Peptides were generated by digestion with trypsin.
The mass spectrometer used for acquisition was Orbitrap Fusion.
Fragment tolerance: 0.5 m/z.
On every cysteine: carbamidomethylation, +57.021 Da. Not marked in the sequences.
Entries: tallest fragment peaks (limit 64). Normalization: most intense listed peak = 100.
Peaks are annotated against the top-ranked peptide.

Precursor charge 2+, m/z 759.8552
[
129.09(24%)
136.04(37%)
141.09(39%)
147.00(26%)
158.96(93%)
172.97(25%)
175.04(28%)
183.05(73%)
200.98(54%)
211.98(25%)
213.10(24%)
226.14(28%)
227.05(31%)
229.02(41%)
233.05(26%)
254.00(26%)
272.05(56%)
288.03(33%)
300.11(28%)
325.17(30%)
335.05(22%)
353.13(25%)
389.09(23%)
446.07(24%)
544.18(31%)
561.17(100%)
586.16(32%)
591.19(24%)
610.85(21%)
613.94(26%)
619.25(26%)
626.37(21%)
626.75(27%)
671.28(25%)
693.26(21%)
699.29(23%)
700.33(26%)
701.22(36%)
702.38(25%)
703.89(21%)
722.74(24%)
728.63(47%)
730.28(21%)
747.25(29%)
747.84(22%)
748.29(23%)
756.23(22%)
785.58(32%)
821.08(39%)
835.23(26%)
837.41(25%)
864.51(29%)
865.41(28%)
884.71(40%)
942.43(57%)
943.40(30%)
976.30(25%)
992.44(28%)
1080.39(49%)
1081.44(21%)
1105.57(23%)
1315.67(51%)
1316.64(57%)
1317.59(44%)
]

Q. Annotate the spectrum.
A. 147.00 y1; 335.05 y3; 561.17 y5; 747.25 y6; 1080.39 y9; 229.02 b2; 129.09 y1-H2O; 446.07 y4-H2O; 730.28 y6-NH3; 211.98 b2-NH3; 200.98 a2; 158.96 immonium W; 1081.44 y9 M+1

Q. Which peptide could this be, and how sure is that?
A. NNPIGFEWPEGMK (99%)

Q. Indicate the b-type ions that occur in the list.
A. b2.

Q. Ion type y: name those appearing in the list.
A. y1, y3, y5, y6 and y9.

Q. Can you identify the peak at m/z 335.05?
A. The peak at m/z 335.05 is the ion y3, which here means the last 3 residues (GMK), charge 1+.

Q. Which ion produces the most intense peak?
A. For m/z 561.17, the assignment is y5: the last 5 residues (PEGMK), charge 1+.